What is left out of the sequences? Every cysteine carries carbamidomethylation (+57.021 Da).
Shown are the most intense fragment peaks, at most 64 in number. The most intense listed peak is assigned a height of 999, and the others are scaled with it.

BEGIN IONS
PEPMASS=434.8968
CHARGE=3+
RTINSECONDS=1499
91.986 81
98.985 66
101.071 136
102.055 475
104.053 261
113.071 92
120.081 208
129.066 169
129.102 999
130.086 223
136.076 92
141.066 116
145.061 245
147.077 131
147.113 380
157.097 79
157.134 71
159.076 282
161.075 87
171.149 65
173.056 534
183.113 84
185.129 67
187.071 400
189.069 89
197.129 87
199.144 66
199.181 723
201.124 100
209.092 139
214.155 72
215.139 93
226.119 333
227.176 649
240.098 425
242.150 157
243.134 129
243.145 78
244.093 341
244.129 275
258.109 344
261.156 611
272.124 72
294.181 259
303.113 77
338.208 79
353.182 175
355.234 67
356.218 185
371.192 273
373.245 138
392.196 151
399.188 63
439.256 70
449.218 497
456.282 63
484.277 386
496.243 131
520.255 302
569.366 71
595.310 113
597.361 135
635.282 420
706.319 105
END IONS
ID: LLEQLADAGMNK (0.99)
Mods: none; Formula: C55H95N15O19S; Precursor error: +2.8 ppm; Intensity explained: 61%; Cleavages seen: 10 of 11; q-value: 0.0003
Peak identities: 147.113 y1, 261.156 y2, 392.196 y3, 449.218 y4, 520.255 y5, 635.282 y6, 706.319 y7, 227.176 b2, 356.218 b3, 484.277 b4, 597.361 b5, 129.102 y1-H2O, 130.086 y1-NH3, 243.145 y2-H2O, 244.129 y2-NH3, 338.208 b3-H2O, 199.181 a2, 456.282 a4, 569.366 a5, 244.093 int. DAG, 258.109 int. ADA, 303.113 int. GMN, 353.182 int. LEQ-H2O, 371.192 int. LEQ, 101.071 Q immonium, 102.055 E immonium, 104.053 M immonium

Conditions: The sample derives from Vibrio anguillarum. Digestion was done with trypsin. The mass spectrometer used was Q Exactive, with HCD as the fragmentation method.